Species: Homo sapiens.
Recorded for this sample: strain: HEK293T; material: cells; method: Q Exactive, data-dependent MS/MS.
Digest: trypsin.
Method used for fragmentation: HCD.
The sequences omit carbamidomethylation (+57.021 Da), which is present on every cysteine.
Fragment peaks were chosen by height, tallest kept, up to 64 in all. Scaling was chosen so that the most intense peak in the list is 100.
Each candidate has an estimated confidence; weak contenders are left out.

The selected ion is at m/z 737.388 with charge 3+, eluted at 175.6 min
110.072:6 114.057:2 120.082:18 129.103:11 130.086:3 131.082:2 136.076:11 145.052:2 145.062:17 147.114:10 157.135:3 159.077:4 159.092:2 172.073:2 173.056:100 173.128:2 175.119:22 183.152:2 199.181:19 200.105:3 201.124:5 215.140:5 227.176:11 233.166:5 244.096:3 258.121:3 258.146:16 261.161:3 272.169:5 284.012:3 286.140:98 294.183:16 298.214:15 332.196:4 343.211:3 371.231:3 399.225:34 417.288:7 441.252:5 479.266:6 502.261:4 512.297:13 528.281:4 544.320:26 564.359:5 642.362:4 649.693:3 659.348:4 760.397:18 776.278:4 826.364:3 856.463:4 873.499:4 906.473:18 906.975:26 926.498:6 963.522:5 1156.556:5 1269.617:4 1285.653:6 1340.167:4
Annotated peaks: y1 +R 175.119 | y5 544.320 | y6 +D 659.348 | y7 +T 760.397 | y16^2 906.473 | b1 +[Carbamyl]-E 173.056 | b2 +I 286.140 | b3 +I 399.225 | b7 926.498 | a1 145.062 | a2 258.146 | a3 371.231 | NG internal 172.073 | II-CO internal 199.181 | LT internal 215.140 | II internal 227.176 | IEER internal 528.281 | y16^2+i 906.975
Sequence: [Carbamyl]-EIIIEERPGQELTDVNGVR [90%]
Share of listed intensity explained: 65%
Backbone bonds with an ion: 8 of 18
Source protein: Methylthioribose-1-phosphate isomerase (MRI1, Q9BV20)
Residues: 294-312
Neutral mass: 2209.142 Da